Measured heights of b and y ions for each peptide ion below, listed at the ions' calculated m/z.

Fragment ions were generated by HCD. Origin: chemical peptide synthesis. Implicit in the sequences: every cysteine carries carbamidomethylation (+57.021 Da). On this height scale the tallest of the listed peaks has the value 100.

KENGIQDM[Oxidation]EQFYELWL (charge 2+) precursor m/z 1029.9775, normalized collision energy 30
318.181(100) y2
372.188(9) b3
431.265(12) y3
542.293(28) b5
595.261(19) b10++
668.796(44) b11++
670.352(27) b6
750.327(30) b12++
785.379(28) b7
814.849(59) b13++
871.391(15) b14++
932.414(19) b8
964.430(28) b15++
1061.457(16) b9
1189.515(29) b10
1336.584(20) b11

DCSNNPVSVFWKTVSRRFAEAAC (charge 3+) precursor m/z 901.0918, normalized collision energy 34
179.048(20) y1
250.086(3) y2
276.065(33) b2
363.097(6) b3
477.140(4) b4
583.790(2) y10++
591.183(7) b5
634.314(4) y11++
698.362(4) y12++
791.401(4) y13++
824.372(2) y7
864.936(10) y14++
914.470(9) y15++
957.986(30) y16++
1007.520(13) y17++
1056.046(100) y18++
1113.068(20) y19++
1170.089(13) y20++
1213.605(21) y21++

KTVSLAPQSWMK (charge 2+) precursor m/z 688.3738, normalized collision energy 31
147.113(13) y1
230.150(14) b2
278.153(15) y2
329.218(9) b3
388.692(1) y6++
416.250(4) b4
464.233(8) y3
529.334(13) b5
551.265(14) y4
600.372(18) b6
776.376(100) y6
825.483(4) b8
847.413(50) y7
912.515(10) b9
960.497(21) y8
1047.529(54) y9
1098.594(8) b10
1146.598(46) y10
1229.635(8) b11
1247.645(32) y11

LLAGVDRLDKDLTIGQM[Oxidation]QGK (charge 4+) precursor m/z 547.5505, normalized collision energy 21
147.113(1) y1
204.134(1) y2
227.175(18) b2
298.213(2) b3
304.147(1) y5++
332.193(1) y3
332.658(1) y6++
389.200(1) y7++
479.228(1) y4
508.631(1) b14+++
570.325(1) b16+++
607.287(1) y5
630.663(8) y17+++
654.342(100) y18+++
664.308(4) y6
692.037(16) y19+++
705.901(2) b13++
777.392(1) y7
867.446(1) y15++
878.440(1) y8

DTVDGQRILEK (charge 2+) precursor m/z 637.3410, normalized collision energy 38
147.113(34) y1
217.082(50) b2
276.155(16) y2
316.150(3) b3
389.239(11) y3
422.256(15) y7++
479.769(5) y8++
488.199(2) b5
502.324(3) y4
529.304(6) y9++
579.828(4) y10++
658.425(9) y5
772.358(29) b7
786.483(5) y6
843.505(91) y7
885.442(11) b8
958.532(100) y8
998.527(10) b9
1057.600(36) y9
1127.569(7) b10